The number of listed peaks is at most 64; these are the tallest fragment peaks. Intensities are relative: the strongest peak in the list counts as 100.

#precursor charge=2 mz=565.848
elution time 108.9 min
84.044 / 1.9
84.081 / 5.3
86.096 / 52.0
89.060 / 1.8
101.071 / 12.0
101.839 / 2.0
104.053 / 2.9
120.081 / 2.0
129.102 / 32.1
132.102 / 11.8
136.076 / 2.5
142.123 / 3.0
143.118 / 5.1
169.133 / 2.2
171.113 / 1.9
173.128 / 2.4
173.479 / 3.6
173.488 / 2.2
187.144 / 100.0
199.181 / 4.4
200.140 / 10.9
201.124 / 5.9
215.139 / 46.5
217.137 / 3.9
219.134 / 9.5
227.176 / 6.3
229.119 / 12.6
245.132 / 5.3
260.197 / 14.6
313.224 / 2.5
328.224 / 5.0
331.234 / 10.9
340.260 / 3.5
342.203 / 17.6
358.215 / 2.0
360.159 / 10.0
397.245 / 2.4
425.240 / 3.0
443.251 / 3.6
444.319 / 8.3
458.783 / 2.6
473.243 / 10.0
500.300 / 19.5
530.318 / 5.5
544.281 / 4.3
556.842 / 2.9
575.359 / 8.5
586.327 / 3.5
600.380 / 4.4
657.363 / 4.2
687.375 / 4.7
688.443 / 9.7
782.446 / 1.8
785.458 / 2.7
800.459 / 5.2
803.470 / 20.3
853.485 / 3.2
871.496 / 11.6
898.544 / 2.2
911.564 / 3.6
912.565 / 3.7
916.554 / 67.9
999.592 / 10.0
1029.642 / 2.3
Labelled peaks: 132.102 -> y(1), 260.197 -> y(2), 331.234 -> y(3), 444.319 -> y(4), 575.359 -> y(5), 688.443 -> y(6), 803.470 -> y(7), 916.554 -> y(8), 458.783 -> y(8) 2+, 1029.642 -> y(9), 215.139 -> b(2), 328.224 -> b(3), 443.251 -> b(4), 687.375 -> b(6), 800.459 -> b(7), 871.496 -> b(8), 999.592 -> b(9), 500.300 -> b(9) 2+, 313.224 -> y(3)-H2O, 785.458 -> y(7)-H2O, 898.544 -> y(8)-H2O, 425.240 -> b(4)-H2O, 782.446 -> b(7)-H2O, 853.485 -> b(8)-H2O, 187.144 -> a(2), 556.842 -> parent-H2O 2+, 199.181 -> int LL-CO, 200.140 -> int AK, 201.124 -> int LD-CO, 217.137 -> int LM-CO, 227.176 -> int LL, 229.119 -> int LD, 245.132 -> int LM, 342.203 -> int LLD, 358.215 -> int LMI, 360.159 -> int DLM, 473.243 -> int LDLM, 84.081 -> imm(K-NH3), 86.096 -> imm(L/I), 104.053 -> imm(M)
Rank 1: TLLDLMIAKI
Confidence: confident
Calculated mass: 1129.6781 Da
Explained intensity: 82%
Protein: Ataxin-10 (ATXN10, Q9UBB4)
Observed mass: 1129.681 Da
Stretches of unproven order: none

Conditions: The sample originates from Homo sapiens. Sample details: run type: fraction series; strain: SK-N-MC expressing HLA-A*02:01; material: cells; health: Ewing sarcoma; treatment: interferon gamma; dose: 100 IU/mL; time: 24 h; extract: HLA class I peptides (bb7.2 immunoprecipitation); fraction: 2. Which protease was used? None; the peptides were measured undigested. Precursors were fragmented using HCD; instrument: Orbitrap Fusion.